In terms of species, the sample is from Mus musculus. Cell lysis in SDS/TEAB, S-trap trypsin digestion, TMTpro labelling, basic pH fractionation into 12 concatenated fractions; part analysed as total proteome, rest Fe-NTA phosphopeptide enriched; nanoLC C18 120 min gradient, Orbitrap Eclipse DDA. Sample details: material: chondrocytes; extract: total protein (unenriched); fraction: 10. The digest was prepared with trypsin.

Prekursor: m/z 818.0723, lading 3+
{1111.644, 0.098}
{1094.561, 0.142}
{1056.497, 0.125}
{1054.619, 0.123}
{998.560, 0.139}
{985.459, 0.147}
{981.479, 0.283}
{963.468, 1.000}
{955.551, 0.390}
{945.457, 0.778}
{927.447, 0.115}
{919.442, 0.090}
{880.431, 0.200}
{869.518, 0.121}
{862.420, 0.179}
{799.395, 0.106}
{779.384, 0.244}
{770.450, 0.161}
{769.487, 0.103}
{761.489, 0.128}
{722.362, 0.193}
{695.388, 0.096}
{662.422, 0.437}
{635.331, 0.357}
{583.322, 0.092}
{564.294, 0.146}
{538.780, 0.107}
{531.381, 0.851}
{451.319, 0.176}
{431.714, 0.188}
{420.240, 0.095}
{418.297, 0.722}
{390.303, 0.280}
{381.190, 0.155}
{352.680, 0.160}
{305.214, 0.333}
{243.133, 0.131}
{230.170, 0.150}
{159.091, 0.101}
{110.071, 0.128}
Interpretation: [+304.2071]-MFSEADAC[+57.0215]ELWIDEK[+304.2071]
Match confidence: fairly confident, 90%
Modifications: a TMTpro tag on the N-terminus, carbamidomethylation on C8 and a TMTpro tag on K15 | Precursor mass error: +0.1 ppm | Share of listed intensity explained: 12% | Backbone bonds with an ion: 6 of 14 | Observed mass: 2451.195 Da
Identified fragments: 451.32 (y1), 695.39 (y3), 583.32 (b2), 799.40 (b4), 985.46 (b6), 1056.50 (b7), 159.09 (immonium W), 305.21 (tag ion)
Probably mixed in: [+304.2071]-LLHTADVC[+57.0215]QLEVALVGASPR [z=3] - 531.38 (b2), 769.49 (b4), 770.45 (y8), 869.52 (y9), 955.55 (b6), 998.56 (y10), 1054.62 (b7), 1111.64 (y11)